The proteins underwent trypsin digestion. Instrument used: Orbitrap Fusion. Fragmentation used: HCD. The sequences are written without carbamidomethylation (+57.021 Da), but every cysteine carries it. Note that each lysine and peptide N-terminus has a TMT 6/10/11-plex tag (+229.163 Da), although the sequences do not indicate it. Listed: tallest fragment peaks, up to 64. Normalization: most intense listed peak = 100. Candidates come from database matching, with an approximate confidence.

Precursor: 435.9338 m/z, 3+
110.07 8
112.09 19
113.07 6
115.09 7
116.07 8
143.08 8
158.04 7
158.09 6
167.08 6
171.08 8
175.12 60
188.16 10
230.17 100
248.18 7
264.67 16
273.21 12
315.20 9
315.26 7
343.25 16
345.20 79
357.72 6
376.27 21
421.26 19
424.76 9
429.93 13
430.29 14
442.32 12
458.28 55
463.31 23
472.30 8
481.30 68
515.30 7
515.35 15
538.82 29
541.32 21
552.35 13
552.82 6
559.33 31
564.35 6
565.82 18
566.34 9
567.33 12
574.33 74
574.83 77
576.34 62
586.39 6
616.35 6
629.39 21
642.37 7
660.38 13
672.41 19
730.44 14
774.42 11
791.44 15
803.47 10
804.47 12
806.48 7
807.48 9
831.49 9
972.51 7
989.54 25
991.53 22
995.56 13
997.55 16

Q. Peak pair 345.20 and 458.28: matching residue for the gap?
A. The residue mass of leucine or isoleucine (L/I) is 113.08, which matches the gap of 113.08.

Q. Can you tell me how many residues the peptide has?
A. 7 residues.

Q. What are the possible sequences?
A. DLTTNKR, probability 99%

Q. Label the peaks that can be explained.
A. 175.12 is y1 +R, 424.76 is y5²⁺, 481.30 is y6²⁺ +L, 345.20 is b1 +D, 458.28 is b2 +L, 559.33 is b3 +T, 660.38 is b4 +T, 774.42 is b5 +N, 566.34 is b6²⁺ +K, 158.09 is y1-NH3, 515.35 is y2-NH3, 629.39 is y3-NH3, 315.20 is y3-NH3²⁺, 730.44 is y4-NH3, 831.49 is y5-NH3, 541.32 is b3-H2O, 642.37 is b4-H2O, 430.29 is a2, 429.93 is precursor-H2O³⁺, 112.09 is Imm-R-NH3, 230.17 is whole tag